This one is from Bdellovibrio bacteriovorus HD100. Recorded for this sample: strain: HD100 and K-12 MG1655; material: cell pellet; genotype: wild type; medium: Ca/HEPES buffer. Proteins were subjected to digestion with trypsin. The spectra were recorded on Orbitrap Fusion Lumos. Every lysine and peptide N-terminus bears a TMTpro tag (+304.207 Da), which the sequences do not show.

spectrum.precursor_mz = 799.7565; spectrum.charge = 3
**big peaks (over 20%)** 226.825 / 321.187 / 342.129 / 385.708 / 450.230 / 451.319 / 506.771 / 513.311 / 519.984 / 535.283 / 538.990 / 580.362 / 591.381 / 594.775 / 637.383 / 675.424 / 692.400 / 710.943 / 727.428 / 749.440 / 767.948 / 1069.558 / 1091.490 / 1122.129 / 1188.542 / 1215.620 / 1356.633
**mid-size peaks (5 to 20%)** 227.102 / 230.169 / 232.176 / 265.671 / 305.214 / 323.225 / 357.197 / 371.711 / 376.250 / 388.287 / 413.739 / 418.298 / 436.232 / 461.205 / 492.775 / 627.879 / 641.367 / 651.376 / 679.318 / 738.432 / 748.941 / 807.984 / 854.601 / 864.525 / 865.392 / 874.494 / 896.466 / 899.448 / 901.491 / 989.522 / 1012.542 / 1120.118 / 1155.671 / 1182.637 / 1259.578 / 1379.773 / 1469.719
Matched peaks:
* 451.319 = y1
* 580.362 = y2
* 727.428 = y3
* 874.494 = y4
* 989.522 = y5
* 1215.620 = y7
* 376.250 = b1
* 513.311 = b2
* 641.367 = b3
* 321.187 = b3^2
* 385.708 = b4^2
* 899.448 = b5
* 450.230 = b5^2
* 1012.542 = b6
* 506.771 = b6^2
* 1069.558 = b7
* 535.283 = b7^2
* 1182.637 = b8
* 342.129 = internal-PED
* 305.214 = cleaved tag
Best candidate: AHQEELGIPEDFFEK (0.99)
Modified residues: only the fixed ones
Calculated mass: 2396.2509 Da
Backbone bonds with an ion: 13 of 14
From protein: Lon protease 2 (lon2, Q6MGP8)
Precursor neutral mass: 2396.248 Da
Probably mixed in: AKPYLPAAHGLLPAPPEWASMSQR [z=4] - y6 679.318, y7 865.392, y9 1091.490, y10 1188.542, y11 1259.578, y12 1356.633, y13 1469.719